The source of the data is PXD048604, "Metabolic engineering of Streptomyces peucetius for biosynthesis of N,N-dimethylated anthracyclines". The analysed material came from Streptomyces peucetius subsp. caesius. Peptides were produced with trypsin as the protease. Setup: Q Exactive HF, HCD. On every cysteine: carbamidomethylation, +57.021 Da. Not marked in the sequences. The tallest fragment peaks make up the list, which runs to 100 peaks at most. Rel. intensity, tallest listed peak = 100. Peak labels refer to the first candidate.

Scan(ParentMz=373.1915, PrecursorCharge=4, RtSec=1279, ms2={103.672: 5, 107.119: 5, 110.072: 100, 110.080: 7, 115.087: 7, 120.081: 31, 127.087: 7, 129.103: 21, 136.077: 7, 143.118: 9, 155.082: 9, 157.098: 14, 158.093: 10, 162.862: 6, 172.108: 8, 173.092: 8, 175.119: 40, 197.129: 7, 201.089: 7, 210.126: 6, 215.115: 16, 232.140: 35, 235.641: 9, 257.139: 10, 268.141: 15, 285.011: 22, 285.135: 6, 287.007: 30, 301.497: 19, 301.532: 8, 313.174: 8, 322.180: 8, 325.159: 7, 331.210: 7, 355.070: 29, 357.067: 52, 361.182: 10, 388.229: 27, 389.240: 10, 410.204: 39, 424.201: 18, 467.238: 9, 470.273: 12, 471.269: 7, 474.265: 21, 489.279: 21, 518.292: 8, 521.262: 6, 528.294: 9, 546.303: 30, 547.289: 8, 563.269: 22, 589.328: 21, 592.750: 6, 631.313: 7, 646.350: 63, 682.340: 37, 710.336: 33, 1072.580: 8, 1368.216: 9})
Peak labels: [(175.119, "y_1 +R"), (232.140, "y_2 +G"), (331.210, "y_3 +V"), (388.229, "y_4 +G"), (489.279, "y_5 +T"), (546.303, "y_6 +G"), (322.180, "y_7 2+ +P"), (268.141, "b_2 +(pyro)-QR"), (325.159, "b_3 +G"), (563.269, "b_5 +TH"), (710.336, "b_6 +F"), (424.201, "b_7 2+ +H"), (158.093, "y_1-NH3"), (215.115, "y_2-NH3"), (471.269, "y_5-H2O"), (528.294, "y_6-H2O"), (313.174, "y_7-H2O 2+"), (682.340, "a_6"), (127.087, "int PG-CO"), (129.103, "int GV-CO"), (155.082, "int PG"), (157.098, "int GV"), (257.139, "int HF-CO"), (285.135, "int HF"), (110.072, "immonium H"), (120.081, "immonium F")]
Peptide matches:
#1 (pyro)-QRGTHFHPGTGVGR (prob. 99%)
Molecular formula: C64H96N24O18; Calculated mass: 1488.7334 Da; Share of listed intensity explained: 53%; Backbone bonds with an ion: 11 of 13; Neutral mass: 1488.737 Da; Order not shown by the fragments: Q1-R2, T4-H5